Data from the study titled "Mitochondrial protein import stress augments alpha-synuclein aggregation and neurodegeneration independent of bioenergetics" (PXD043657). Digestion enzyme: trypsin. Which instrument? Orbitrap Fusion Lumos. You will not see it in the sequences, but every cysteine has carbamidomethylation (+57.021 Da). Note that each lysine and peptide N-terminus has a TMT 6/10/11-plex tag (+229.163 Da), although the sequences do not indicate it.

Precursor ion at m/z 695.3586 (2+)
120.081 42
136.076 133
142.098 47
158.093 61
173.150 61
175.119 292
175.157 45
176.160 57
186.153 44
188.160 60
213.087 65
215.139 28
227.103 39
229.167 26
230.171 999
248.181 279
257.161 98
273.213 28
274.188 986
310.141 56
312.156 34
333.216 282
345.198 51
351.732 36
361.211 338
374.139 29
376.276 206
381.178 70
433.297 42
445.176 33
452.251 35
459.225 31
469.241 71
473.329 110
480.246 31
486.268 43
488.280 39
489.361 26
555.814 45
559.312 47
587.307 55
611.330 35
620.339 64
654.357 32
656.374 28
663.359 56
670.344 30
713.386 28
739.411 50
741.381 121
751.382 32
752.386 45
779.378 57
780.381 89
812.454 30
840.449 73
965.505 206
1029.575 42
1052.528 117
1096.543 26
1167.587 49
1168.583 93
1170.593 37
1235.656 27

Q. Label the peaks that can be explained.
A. 158.093: y1-NH3; 175.119: y1; 230.171: intact tag; 257.161: y2-NH3; 274.188: y2; 312.156: int. VPD; 333.216: a1; 361.211: b1; 374.139: int. PEM[Oxidation]; 445.176: int. PEM[Oxidation]A; 469.241: y4-NH3; 486.268: y4; 559.312: a3; 587.307: b3; 656.374: y6; 663.359: p-CH4SO++; 670.344: b4-CH4SO; 739.411: y7-CH4SO; 741.381: b5-CH4SO; 840.449: b6-CH4SO; 965.505: y9-CH4SO; 1052.528: b8-CH4SO

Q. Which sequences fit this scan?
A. MPEM[Oxidation]AVPDVR (high)

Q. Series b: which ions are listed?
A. b1 and b3.

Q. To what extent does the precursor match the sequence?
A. Calculated m/z: 695.3570; error: +2.3 ppm.

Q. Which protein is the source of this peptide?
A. Periaxin (Prx, O55103), residues 622 to 631.